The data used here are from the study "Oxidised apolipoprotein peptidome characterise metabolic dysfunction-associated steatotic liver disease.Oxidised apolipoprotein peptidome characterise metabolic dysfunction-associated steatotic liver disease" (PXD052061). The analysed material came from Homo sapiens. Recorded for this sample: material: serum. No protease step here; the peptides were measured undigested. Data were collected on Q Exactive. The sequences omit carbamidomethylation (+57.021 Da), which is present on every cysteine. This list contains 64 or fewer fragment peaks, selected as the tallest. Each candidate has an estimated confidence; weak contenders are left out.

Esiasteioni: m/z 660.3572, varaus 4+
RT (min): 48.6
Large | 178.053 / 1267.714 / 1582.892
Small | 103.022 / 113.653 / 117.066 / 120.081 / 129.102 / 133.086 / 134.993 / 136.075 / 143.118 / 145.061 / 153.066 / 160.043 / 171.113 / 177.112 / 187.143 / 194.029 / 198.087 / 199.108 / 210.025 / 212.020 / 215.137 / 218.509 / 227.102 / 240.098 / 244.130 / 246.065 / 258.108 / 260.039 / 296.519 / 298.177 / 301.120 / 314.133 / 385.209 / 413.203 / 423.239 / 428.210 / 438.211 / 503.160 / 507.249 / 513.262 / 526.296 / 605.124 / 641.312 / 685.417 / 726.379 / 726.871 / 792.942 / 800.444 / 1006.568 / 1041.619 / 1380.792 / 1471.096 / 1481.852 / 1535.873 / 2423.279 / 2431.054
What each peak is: 117.066 a2, 120.081 immonium F, 145.061 b2, 171.113 internal-PT-CO, 187.143 internal-LT-CO, 198.087 b3-H2O, 199.108 internal-PT, 215.137 internal-LT, 227.102 internal-PE, 244.130 internal-KD, 314.133 internal-PTD, 413.203 internal-PTDV, 423.239 y10^3, 641.312 internal-PTDVLD, 685.417 y5, 800.444 y6, 1041.619 y8, 1267.714 y10, 1380.792 y11, 1481.852 y12, 1582.892 y13, 2423.279 y21
Best match: GSAPTDVLDSLTTIPELKDHLRIF (very likely)
Mods: none
Chemical formula: C118H192N30O38
Monoisotopic mass: 2637.4014 Da
Share of listed intensity explained: 62%
Species: Homo sapiens
Measured neutral mass: 2637.400 Da